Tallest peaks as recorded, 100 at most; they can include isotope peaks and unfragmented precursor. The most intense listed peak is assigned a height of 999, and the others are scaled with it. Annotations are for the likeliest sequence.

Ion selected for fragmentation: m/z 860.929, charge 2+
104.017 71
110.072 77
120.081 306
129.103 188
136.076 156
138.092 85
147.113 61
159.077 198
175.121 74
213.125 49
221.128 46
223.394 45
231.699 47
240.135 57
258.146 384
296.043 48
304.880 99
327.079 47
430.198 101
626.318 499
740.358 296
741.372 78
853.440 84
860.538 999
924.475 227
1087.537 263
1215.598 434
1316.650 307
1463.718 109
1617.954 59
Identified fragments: 147.11 [y1 +K] | 430.20 [y4 +N[Ammonia-loss]GE] | 626.32 [y6 +PV] | 740.36 [y7 +N] | 853.44 [y8 +I] | 924.48 [y9 +A] | 1087.54 [y10 +Y] | 1215.60 [y12 +GA] | 1316.65 [y13 +T] | 1463.72 [y14 +F] | 159.08 [b2 +TG] | 258.15 [b3 +V] | 129.10 [y1-H2O] | 240.14 [b3-H2O] | 120.08 [imm(F)] | 136.08 [imm(Y)]
Call: TGVFTGAYAINPVN[Ammonia-loss]GEK (favoured)
Measured neutral mass: 1719.843 Da

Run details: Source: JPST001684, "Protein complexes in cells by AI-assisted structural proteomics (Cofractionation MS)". Sample: Bacillus subtilis subsp. subtilis str. 168. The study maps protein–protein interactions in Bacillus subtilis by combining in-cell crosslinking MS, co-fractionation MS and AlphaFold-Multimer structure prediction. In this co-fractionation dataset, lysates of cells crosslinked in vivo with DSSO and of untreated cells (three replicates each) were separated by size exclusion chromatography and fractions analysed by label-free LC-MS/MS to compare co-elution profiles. Conditions of this sample: strain: 168. Protease: trypsin. MS/MS acquired on Q Exactive.